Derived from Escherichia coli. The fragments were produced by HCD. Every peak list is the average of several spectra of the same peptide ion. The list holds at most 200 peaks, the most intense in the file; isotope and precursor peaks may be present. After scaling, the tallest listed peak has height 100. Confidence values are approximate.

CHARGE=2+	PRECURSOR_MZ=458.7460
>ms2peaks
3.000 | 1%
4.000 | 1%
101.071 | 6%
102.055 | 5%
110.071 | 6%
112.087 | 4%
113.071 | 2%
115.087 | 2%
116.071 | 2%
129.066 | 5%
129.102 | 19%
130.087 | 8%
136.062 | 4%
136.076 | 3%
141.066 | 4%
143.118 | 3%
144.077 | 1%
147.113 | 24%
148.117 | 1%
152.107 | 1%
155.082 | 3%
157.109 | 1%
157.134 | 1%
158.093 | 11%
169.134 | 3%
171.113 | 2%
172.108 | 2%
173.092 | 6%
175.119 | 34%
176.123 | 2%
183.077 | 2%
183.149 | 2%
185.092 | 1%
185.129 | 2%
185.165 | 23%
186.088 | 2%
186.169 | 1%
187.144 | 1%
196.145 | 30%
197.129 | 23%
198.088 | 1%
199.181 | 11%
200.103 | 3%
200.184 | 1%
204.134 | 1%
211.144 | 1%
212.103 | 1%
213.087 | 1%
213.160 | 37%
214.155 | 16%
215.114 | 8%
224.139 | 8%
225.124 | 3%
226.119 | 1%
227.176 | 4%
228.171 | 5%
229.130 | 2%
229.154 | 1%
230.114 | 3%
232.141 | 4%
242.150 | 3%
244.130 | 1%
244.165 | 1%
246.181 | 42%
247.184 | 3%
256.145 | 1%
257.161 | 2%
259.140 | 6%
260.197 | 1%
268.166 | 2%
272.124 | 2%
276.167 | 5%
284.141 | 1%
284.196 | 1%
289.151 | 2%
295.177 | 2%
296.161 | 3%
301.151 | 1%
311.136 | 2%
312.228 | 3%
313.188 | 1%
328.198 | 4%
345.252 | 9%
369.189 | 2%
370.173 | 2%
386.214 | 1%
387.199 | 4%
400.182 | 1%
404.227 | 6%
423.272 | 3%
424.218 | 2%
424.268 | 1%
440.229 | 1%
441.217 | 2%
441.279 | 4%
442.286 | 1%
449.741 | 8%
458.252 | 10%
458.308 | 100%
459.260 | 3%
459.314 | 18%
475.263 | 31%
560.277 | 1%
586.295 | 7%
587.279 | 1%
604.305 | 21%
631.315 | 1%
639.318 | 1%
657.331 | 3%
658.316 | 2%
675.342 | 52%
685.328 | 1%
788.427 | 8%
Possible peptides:
#1 QLAEAQTR 99%
Calculated monoisotopic mass: 915.4774 Da | Share of listed intensity explained: 34% | Source protein: Protein GrpE (grpE, P09372) | Protein positions: 50-57
Ions assigned:
a1: 101.07
E immonium: 102.06
R-NH3 immonium: 112.09
y1-H2O: 157.11
y1-NH3: 158.09
y1: 175.12
y1 M+1: 176.12
a2: 214.16
b2-H2O: 224.14
b2-NH3: 225.12
y4-H2O²⁺: 229.13
b2: 242.15
y2-NH3: 259.14
int(AEA): 272.12
y2: 276.17
b3-H2O: 295.18
b3-NH3: 296.16
int(AQT): 301.15
b3: 313.19
y3-H2O: 386.21
y3-NH3: 387.20
int(AEAQ): 400.18
y3: 404.23
b4-H2O: 424.22
prec-H2O²⁺: 449.74
y4: 475.26
y5-H2O: 586.30
y5-NH3: 587.28
y5: 604.31
y6-H2O: 657.33
y6-NH3: 658.32
y6: 675.34
y7: 788.43